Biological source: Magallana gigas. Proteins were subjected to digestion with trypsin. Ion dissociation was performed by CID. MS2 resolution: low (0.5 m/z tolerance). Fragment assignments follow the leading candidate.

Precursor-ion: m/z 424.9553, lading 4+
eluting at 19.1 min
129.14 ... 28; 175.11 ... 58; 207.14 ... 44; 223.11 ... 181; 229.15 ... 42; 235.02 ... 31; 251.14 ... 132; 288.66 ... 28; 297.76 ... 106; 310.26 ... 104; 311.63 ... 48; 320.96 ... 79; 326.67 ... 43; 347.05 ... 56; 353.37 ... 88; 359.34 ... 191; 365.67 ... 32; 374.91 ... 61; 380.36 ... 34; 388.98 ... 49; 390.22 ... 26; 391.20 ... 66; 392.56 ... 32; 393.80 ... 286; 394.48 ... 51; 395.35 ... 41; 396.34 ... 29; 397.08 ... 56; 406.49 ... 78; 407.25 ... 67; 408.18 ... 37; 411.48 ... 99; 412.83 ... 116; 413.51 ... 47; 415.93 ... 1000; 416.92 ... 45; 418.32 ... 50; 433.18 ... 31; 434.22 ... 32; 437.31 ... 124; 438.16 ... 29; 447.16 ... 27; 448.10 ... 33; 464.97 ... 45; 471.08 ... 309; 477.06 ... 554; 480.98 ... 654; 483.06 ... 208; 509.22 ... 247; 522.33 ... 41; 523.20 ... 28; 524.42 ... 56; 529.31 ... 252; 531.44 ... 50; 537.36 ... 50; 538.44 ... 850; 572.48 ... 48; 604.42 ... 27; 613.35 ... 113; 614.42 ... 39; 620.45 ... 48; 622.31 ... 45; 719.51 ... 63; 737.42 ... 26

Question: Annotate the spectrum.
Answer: 175.11 is y1 +R | 393.80 is y6++ | 437.31 is y7++ +S | 480.98 is y8++ +S | 538.44 is y9++ +D | 359.34 is y9+++ | 483.06 is y12+++ +EEI | 251.14 is b2 +SY | 509.22 is b4 +EE | 622.31 is b5 +I | 737.42 is b6 +D | 412.83 is b7++ +S | 529.31 is y9-H2O++ | 223.11 is a2

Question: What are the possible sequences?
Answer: SYEEIDSSPEEKKR (almost certain, 99%)

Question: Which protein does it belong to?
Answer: Elongation factor Tu, mitochondrial (A0A8W8M711), residues 98 to 111 (other genes whose proteins hold it: 3).

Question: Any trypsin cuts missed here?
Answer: missed=2; after K12 and K13.

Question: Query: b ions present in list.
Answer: b2, b4, b5, b6 and b7.

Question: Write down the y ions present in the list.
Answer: y1, y6, y7, y8, y9 and y12.